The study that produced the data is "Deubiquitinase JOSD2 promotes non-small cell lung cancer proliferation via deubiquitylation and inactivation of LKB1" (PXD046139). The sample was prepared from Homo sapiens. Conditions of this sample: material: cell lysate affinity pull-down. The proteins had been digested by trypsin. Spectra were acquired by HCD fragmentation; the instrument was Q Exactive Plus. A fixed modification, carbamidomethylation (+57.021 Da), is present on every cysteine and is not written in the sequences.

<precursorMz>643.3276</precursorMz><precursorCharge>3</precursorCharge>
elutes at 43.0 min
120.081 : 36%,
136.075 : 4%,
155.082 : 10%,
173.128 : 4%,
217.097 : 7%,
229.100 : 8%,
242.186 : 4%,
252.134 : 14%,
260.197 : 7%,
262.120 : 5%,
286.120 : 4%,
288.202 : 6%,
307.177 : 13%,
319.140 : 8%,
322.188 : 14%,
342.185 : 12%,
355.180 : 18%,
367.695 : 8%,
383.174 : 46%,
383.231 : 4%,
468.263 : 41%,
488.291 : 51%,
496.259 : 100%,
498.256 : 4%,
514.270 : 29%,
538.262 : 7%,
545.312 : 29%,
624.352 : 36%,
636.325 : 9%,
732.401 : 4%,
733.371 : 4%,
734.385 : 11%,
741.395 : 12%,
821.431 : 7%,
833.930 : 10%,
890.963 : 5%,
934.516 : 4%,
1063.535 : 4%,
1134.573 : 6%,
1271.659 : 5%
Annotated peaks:
m/z 322.188: y2
m/z 538.262: y4
m/z 734.385: y6
m/z 367.695: y6++
m/z 821.431: y7
m/z 934.516: y8
m/z 1063.535: y9
m/z 1134.573: y10
m/z 1271.659: y11
m/z 636.325: y11++
m/z 741.395: y13++
m/z 833.930: y15++
m/z 890.963: y16++
m/z 262.120: b2
m/z 319.140: b3
m/z 120.081: imm F
Sequence: FNGQPIHAELSPVTDFR (0.99)
Elemental formula: C87H130N24O26; Monoisotopic mass: 1926.9588 Da; Matched intensity: 25%; Species: Homo sapiens; Measured neutral mass: 1926.961 Da; Peptide ends: one end was not made by the enzyme; Order not shown by the fragments: P5-I6, P12-V13, T14-D15, F16-R17